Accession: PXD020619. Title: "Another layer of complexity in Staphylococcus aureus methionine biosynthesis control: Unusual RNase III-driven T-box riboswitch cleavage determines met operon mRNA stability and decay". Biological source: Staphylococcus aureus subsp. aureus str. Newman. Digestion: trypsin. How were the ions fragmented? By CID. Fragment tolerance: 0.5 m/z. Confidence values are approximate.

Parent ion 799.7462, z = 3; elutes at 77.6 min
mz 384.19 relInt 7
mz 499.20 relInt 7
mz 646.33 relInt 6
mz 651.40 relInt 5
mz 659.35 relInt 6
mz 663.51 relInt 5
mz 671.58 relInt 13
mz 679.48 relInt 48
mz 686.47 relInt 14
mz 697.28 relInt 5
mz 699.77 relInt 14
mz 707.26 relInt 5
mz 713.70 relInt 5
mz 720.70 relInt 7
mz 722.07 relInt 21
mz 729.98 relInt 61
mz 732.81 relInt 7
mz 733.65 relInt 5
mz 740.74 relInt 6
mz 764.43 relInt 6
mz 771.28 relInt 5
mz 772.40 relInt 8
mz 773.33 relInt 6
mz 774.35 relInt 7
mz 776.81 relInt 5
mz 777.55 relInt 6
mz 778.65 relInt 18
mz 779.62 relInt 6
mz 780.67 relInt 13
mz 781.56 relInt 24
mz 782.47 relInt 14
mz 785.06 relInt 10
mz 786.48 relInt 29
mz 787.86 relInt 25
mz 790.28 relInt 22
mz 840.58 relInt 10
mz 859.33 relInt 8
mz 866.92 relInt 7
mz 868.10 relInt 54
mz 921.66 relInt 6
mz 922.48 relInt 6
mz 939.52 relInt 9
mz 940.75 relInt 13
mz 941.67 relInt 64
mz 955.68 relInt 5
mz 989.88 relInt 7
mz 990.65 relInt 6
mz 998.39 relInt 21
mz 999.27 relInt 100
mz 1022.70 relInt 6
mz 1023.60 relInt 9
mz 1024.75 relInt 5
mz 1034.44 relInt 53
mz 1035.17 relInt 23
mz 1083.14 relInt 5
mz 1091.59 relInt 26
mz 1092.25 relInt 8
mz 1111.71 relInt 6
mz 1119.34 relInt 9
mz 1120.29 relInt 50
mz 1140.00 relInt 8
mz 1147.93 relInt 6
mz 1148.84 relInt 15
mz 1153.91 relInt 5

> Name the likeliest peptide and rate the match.
TGGNADFYITPTK[+8.0142]NEEVQAVVK[+8.0142] (confident)

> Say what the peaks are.
y6 = 651.40, y7 = 780.67, y9 = 1023.60, y12^2 = 679.48, y13^2 = 729.98, y14^2 = 786.48, y15^2 = 868.10, y16^2 = 941.67, y17^2 = 999.27, y18^2 = 1034.44, y19^2 = 1091.59, y20^2 = 1120.29, y21^2 = 1148.84, b9 = 939.52, b5-NH3 = 384.19, b6-NH3 = 499.20, b7-NH3 = 646.33, b9-NH3 = 922.48, y9 iso1 = 1024.75

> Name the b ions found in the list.
b9.

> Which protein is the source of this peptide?
UDP-N-acetylenolpyruvoylglucosamine reductase (murB, A6QF47), residues 33 to 54.

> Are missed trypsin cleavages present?
Count: 0.

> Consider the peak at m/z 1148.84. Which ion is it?
The peak at m/z 1148.84 is y21^2: the last 21 residues (GGNADFYITPTKNEEVQAVVK), charge 2+.